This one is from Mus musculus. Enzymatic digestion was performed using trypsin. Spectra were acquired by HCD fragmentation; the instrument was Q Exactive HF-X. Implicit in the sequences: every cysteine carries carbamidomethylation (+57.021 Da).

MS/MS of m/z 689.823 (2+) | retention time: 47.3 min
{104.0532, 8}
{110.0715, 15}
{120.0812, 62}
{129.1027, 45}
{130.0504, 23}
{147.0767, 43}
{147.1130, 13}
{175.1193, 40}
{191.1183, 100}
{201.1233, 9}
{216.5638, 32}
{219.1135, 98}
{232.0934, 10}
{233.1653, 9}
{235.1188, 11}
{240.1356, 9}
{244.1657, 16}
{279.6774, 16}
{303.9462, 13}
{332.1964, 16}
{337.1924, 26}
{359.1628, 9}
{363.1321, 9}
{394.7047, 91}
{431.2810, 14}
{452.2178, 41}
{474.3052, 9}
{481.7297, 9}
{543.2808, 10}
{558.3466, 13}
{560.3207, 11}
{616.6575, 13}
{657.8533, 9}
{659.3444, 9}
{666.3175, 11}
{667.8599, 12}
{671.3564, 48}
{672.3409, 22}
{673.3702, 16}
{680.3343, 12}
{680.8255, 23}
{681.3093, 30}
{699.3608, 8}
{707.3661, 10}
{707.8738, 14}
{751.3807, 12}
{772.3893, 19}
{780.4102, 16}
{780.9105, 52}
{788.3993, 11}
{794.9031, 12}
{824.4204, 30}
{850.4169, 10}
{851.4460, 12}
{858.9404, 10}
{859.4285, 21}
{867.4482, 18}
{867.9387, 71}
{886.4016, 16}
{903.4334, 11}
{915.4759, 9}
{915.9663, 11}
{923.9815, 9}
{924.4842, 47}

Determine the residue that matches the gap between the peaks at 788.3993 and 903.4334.
A difference of 115.0341 is observed; it matches asparagine (N) with deamidation, residue mass 115.0269.

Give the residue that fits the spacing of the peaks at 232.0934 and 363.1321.
A residue mass of 131.0405, that of methionine (M), matches the observed gap of 131.0387.

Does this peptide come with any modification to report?
Yes. Modification list: deamidation on N6.

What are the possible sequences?
SGSMLN(+0.98)DDRLNR
Confidence: 99%

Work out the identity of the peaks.
394.7047 → y6 2+
452.2178 → y7 2+
175.1193 → y1
681.3093 → parent-NH3 2+
680.8255 → parent-H2O 2+
886.4016 → y7-NH3
673.3702 → y5
558.3466 → y4
903.4334 → y7
788.3993 → y6
232.0934 → b3
363.1321 → b4
104.0532 → imm. M

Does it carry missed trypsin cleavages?
n = 1; after R9.

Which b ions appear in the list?
b3 and b4.

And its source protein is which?
Calcium-activated chloride channel regulator 1 (Clca1, Q9D7Z6), residues 315 to 326.